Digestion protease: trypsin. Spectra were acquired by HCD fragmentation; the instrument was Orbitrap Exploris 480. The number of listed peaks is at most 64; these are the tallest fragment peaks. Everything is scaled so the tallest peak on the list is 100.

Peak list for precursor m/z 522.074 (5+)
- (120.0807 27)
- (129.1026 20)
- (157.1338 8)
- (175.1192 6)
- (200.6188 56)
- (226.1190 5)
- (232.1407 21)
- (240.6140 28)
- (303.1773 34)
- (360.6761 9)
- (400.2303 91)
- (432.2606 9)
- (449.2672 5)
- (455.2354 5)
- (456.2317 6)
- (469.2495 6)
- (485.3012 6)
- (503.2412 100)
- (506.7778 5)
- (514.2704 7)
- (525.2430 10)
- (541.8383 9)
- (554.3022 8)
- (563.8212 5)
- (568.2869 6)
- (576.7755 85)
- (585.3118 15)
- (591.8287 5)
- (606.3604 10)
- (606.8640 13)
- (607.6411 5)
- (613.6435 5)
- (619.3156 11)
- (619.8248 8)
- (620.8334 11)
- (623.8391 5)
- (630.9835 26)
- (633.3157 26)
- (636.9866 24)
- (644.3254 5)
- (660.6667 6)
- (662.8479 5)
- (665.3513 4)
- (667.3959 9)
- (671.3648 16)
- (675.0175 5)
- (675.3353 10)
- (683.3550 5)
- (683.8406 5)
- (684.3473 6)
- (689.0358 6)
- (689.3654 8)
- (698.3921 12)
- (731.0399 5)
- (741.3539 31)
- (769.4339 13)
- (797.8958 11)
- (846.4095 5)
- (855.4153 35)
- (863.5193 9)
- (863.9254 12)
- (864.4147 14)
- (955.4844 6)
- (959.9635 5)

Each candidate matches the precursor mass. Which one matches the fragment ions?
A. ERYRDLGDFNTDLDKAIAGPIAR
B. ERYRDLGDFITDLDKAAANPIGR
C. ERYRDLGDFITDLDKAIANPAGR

Answer: C (ERYRDLGDFITDLDKAIANPAGR).

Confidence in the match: 99%
Assigned peaks: 503.2412: b8(2+), 400.2303: y4, 576.7755: b9(2+), 200.6188: y4(2+), 855.4153: b14(2+), 303.1773: y3, 741.3539: b12(2+), 120.0807: immonium F, 633.3157: b10(2+), 636.9866: b16(3+), 232.1407: y2, 671.3648: y13(2+), 585.3118: y6, 769.4339: y8, 698.3921: y7, 620.8334: y12(2+), 797.8958: b13(2+), 360.6761: b5(2+), 514.2704: y5, 456.2317: b11(3+), 175.1192: y1, 684.3473: b11(2+) iso1, 568.2869: y6-17, 506.7778: y10(2+), 683.8406: b11(2+), 846.4095: b14-18(2+), 449.2672: y9(2+), 662.8479: y13-17(2+), 226.1190: int PAG